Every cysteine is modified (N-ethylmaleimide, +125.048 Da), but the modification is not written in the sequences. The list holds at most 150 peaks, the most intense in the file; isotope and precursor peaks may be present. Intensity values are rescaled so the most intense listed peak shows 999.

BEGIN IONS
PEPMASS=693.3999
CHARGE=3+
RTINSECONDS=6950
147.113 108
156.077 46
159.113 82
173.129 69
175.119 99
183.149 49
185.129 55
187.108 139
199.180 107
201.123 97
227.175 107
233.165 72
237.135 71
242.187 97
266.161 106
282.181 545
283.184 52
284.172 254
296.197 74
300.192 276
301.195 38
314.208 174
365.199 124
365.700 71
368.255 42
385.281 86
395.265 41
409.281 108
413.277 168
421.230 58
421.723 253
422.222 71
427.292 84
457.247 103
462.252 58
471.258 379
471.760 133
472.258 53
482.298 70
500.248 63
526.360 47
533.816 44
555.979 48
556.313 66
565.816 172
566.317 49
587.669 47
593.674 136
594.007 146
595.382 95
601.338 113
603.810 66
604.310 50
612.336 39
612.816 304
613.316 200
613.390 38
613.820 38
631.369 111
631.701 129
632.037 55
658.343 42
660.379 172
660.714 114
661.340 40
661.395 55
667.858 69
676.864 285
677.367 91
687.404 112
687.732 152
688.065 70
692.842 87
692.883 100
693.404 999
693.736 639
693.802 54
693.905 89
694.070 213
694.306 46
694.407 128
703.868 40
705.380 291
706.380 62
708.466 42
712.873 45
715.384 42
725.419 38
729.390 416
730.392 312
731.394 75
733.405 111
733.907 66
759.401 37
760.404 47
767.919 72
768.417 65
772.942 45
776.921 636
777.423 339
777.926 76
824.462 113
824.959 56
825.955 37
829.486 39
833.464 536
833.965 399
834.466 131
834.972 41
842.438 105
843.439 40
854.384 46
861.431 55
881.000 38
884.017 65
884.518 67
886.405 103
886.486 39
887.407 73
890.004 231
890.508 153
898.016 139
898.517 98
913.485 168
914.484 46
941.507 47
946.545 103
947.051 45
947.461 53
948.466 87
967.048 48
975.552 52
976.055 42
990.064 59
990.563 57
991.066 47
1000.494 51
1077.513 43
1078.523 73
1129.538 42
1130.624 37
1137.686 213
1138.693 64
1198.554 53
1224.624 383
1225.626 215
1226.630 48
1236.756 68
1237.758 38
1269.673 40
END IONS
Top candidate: VSLLLSLKPADVHGNLHHK [99%]
Mods: none | Molecular formula: C94H156N28O25 | Calculated monoisotopic mass: 2077.1796 Da | Precursor error: -0.9 ppm
Fragment ions: 147.113: y1, 159.113: a2, 173.129: internal SL-CO, 187.108: b2, 199.180: internal LL-CO, 201.123: internal SL, 227.175: internal LL, 237.135: internal VH, 242.187: internal LK, 266.161: y2-H2O, 282.181: b3-H2O, 283.184: b3-H2O isotope, 284.172: y2, 296.197: internal SLL-H2O, 300.192: b3, 301.195: b3 isotope, 314.208: internal SLL, 385.281: a4, 395.265: b4-H2O, 413.277: b4, 421.230: y3, 421.723: y7++, 422.222: y7++ isotope, 427.292: internal SLLL, 471.258: y8++, 471.760: y8++ isotope, 472.258: y8++ 2nd isotope, 526.360: b5, 593.674: y16+++, 594.007: y16+++ isotope, 595.382: b6-H2O, 603.810: y11-H2O++, 604.310: y11-H2O++ isotope, 612.816: y11++, 613.316: y11++ isotope, 613.390: b6, 613.820: y11++ 2nd isotope, 631.369: y17+++, 631.701: y17+++ isotope, 632.037: y17+++ 2nd isotope, 660.379: y18+++, 660.714: y18+++ isotope, 667.858: y12-H2O++, 676.864: y12++, 677.367: y12++ isotope, 693.404: precursor+++, 693.736: precursor+++ isotope, 694.070: precursor+++ 2nd isotope, 694.407: precursor+++ 3rd isotope, 705.380: y6, 706.380: y6 isotope, 708.466: b7-H2O, 733.405: y13++, 733.907: y13++ isotope, 767.919: y14-H2O++, 768.417: y14-H2O++ isotope, 772.942: b15++, 776.921: y14++, 777.423: y14++ isotope, 777.926: y14++ 2nd isotope, 824.462: y15-H2O++, 824.959: y15-H2O++ isotope, 829.486: b16++, 833.464: y15++, 833.965: y15++ isotope, 834.466: y15++ 2nd isotope, 834.972: y15++ 3rd isotope, 842.438: y7, 843.439: y7 isotope, 881.000: y16-H2O++, 890.004: y16++, 890.508: y16++ isotope, 898.016: b17++, 898.517: b17++ isotope, 941.507: y8, 946.545: y17++, 947.051: y17++ isotope, 990.064: y18++, 990.563: y18++ isotope, 991.066: y18++ 2nd isotope, 1137.686: b11, 1138.693: b11 isotope, 1224.624: y11, 1225.626: y11 isotope, 1226.630: y11 2nd isotope, 1236.756: b12, 1237.758: b12 isotope

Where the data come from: The sample originates from Drosophila melanogaster. Experimental condition: strain: S2R+; material: cells; genotype: control knockdown (lacZ dsRNA). Digestion: trypsin. Instrument = Q Exactive Plus; fragmentation = HCD.